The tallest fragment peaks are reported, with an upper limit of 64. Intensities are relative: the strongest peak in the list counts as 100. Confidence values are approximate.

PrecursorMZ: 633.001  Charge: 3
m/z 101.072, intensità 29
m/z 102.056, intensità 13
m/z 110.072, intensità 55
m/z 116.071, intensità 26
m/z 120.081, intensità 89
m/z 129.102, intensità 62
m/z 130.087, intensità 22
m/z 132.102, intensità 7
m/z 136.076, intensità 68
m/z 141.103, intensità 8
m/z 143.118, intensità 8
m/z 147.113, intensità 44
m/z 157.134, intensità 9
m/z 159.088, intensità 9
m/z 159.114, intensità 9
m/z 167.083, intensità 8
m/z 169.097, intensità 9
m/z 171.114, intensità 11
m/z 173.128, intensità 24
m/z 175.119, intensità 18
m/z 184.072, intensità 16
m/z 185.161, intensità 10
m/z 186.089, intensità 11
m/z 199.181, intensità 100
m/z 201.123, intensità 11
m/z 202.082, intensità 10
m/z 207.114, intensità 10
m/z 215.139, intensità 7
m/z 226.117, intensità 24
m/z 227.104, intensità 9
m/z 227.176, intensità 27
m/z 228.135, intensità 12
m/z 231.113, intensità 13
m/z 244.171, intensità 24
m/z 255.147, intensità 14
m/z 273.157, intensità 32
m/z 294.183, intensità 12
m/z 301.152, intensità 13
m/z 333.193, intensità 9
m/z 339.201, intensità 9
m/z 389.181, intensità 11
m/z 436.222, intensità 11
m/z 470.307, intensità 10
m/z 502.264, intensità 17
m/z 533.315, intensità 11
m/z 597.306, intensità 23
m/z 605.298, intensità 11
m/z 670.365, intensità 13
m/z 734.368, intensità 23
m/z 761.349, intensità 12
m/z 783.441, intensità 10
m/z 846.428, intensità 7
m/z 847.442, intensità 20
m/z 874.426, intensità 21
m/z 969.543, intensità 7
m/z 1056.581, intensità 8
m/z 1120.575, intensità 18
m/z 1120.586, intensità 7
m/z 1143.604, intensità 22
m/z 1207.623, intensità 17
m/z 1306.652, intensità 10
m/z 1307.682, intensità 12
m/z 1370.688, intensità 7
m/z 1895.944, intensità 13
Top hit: ILGSGVYSSSVLHGM[Oxidation]VFK
How sure: almost certain
Modified residues: oxidation on M15
Elemental formula: C86H137N21O25S
Monoisotopic mass: 1895.9815 Da
Bond coverage: 9 of 17
From protein: T-complex protein 1 subunit theta (Cct8, D4ACB8)
Protein positions: 207-224
Neutral mass: 1895.981 Da
Stretches of unproven order: G3-V6, S9-V11, G14-V16
Fragment ions:
| m/z | ion |
|---|---|
| 110.07 | Imm-H |
| 120.08 | Imm-F |
| 129.10 | y1-H2O |
| 130.09 | y1-NH3 |
| 136.08 | Imm-Y |
| 143.12 | int(LG-CO) |
| 147.11 | y1 |
| 171.11 | int(LG) |
| 184.07 | int(GSG-H2O) |
| 199.18 | a2 |
| 202.08 | int(GSG) |
| 227.18 | b2 |
| 294.18 | y2 |
| 301.15 | int(GSGV) |
| 597.31 | y5 |
| 670.37 | b14-H2O(2+) |
| 734.37 | y6 |
| 846.43 | b9-H2O |
| 847.44 | y7 |
| 1056.58 | y10-CH4SO |
| 1120.59 | y10 |
| 1207.62 | y11 |
| 1370.69 | y12 |

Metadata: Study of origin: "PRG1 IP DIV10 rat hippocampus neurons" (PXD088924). Species: Rattus norvegicus. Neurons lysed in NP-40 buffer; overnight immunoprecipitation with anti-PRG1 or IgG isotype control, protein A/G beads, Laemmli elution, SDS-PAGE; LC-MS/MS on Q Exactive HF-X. Recorded for this sample: material: primary hippocampal neurons, immunoprecipitate; time: 10 days in vitro. The peptides result from digestion with trypsin. Run on Q Exactive HF-X. Note that fragments of known charge are reported as if singly charged.